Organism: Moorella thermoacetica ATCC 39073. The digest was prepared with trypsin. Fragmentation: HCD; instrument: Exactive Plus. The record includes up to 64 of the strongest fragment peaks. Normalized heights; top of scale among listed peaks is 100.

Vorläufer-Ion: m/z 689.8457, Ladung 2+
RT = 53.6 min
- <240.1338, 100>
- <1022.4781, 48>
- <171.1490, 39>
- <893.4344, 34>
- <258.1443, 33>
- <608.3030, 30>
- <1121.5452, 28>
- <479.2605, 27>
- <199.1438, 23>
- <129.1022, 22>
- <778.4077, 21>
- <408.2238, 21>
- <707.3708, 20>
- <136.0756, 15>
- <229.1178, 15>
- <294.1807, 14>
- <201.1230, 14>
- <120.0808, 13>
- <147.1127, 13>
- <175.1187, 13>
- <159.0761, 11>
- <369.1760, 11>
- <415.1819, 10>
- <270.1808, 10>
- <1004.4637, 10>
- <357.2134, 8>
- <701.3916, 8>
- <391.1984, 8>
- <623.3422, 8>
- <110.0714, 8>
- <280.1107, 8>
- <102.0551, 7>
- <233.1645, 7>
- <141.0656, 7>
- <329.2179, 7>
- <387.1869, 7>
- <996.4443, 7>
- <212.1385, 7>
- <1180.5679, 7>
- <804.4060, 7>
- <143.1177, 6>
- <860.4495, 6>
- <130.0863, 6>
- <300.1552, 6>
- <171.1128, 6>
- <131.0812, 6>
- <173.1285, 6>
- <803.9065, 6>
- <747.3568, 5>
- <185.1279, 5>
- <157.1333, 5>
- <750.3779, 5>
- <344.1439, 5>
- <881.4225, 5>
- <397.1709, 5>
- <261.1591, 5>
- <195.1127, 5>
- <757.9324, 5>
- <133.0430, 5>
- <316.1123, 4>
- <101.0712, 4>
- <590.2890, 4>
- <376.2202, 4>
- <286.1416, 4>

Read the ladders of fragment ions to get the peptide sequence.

The precursor at m/z 689.8457 with charge 2+ has a neutral mass of 1377.677 Da.

The y series is read from the C-terminus and starts from water plus a proton (19.018):
y1 147.1127: +128.0949 = K
y2 294.1807: +147.0680 = F
y3 408.2238: +114.0431 = N
y4 479.2605: +71.0367 = A
y5 608.3030: +129.0425 = E
y6 707.3708: +99.0678 = V
y7 778.4077: +71.0369 = A
y8 893.4344: +115.0267 = D
y9 1022.4781: +129.0437 = E
y10 1121.5452: +99.0671 = V
From: last y ion; to: whole peptide (MH+); difference: 257.14 = a mass that would fit E + K, or R + T

b ions read from the N-terminal end; the starting point is a proton (1.007):
b2 159.0761: +158.0688 = a mass that would fit A + S, or G + T
b3 258.1443: +99.0682 = V
b4 357.2134: +99.0691 = V

Together the steps give <gap 158.0688>VVEDAVEANFK, with each open stretch written as its mass.

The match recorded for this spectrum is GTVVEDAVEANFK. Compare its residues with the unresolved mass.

The gap of 158.0688 is GT, calculated 158.069.
The peptide's calculated mass is 1377.678 Da.

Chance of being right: 0.99
Fragment ions:
240.1338,b3-H2O
1022.4781,y9
171.1490,internal VV-CO
893.4344,y8
258.1443,b3
608.3030,y5
1121.5452,y10
479.2605,y4
199.1438,internal VV
129.1022,y1-H2O
778.4077,y7
408.2238,y3
707.3708,y6
229.1178,internal VE
294.1807,y2
201.1230,internal TV
120.0808,F immonium
147.1127,y1
159.0761,b2
415.1819,internal VEDA
1004.4637,y9-H2O
357.2134,b4
391.1984,y3-NH3
102.0551,E immonium
141.0656,b2-H2O
329.2179,a4
143.1177,internal AV-CO
130.0863,y1-NH3
300.1552,internal AVE
171.1128,internal AV
131.0812,a2
173.1285,internal TV-CO
344.1439,internal VED
316.1123,internal EDA
590.2890,y5-H2O
286.1416,internal DAV